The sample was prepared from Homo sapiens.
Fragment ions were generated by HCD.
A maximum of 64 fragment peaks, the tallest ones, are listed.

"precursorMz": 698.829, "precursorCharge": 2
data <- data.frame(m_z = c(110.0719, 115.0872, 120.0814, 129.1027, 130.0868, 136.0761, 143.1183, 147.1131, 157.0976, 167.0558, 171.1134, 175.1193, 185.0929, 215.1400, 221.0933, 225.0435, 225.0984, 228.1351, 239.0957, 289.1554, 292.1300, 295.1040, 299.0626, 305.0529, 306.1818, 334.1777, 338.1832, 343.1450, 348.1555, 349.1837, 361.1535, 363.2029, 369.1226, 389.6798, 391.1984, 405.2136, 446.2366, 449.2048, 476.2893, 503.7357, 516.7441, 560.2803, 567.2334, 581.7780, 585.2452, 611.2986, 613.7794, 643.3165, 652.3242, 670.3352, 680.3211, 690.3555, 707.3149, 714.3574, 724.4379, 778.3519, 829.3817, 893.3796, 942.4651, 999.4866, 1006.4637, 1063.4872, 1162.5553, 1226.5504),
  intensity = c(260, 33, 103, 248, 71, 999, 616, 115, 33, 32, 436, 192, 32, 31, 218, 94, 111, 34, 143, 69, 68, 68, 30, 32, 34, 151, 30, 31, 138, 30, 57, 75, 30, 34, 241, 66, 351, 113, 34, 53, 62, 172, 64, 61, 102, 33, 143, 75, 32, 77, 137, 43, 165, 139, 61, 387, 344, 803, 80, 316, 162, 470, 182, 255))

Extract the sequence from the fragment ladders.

Precursor at m/z 698.829 and 2+, hence neutral mass 1395.643 Da.

In the y series, reading runs from the C-terminus and begins at water plus a proton (19.018):
y1 175.1193: +156.1015 = R
y3 349.1837: +174.0644 = possibly S + S
y4 446.2366: +97.0529 = P
y5 560.2803: +114.0437 = N
y6 707.3149: +147.0346 = M(+15.99)
y7 778.3519: +71.0370 = A
y8 893.3796: +115.0277 = D
y9 1006.4637: +113.0841 = L/I
y10 1063.4872: +57.0235 = G
y11 1226.5504: +163.0632 = Y
How far from the last y ion to MH+? 170.10 = maybe A + V, or G + L/I; order not shown

b ions, from the N-terminus, starting at a proton (1.007):
b2 171.1134: +170.1061 = maybe A + V, or G + L/I; order not shown
b3 334.1777: +163.0643 = Y
b4 391.1984: +57.0207 = G

That gives [170.1061]YGLDAM[Oxidation]NP[174.0644]R; these steps do not settle the rest. L stands for leucine or isoleucine, which have the same mass.

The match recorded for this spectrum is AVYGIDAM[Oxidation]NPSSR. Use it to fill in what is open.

- AV: calculated 170.106, observed 170.1061
- SS: calculated 174.064, observed 174.0644
The whole peptide comes to 1395.645 Da, against 1395.643 measured.

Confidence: secure
Fragment ions: 136.0761 Imm-Y, 893.3796 y8, 143.1183 a2, 1063.4872 y10, 171.1134 b2, 778.3519 y7, 446.2366 y4, 829.3817 y8-CH4SO, 999.4866 y10-CH4SO, 1226.5504 y11, 391.1984 b4, 221.0933 int(YG), 175.1193 y1, 1162.5553 y11-CH4SO, 560.2803 y5, 707.3149 y6, 1006.4637 y9, 334.1777 b3, 613.7794 y11(2+), 714.3574 y7-CH4SO, 449.2048 int(YGID), 942.4651 y9-CH4SO, 643.3165 y6-CH4SO, 363.2029 a4, 581.7780 y11-CH4SO(2+), 503.7357 y9(2+), 306.1818 a3, 389.6798 y7(2+), 157.0976 int(PS-CO), 185.0929 int(PS), 349.1837 y3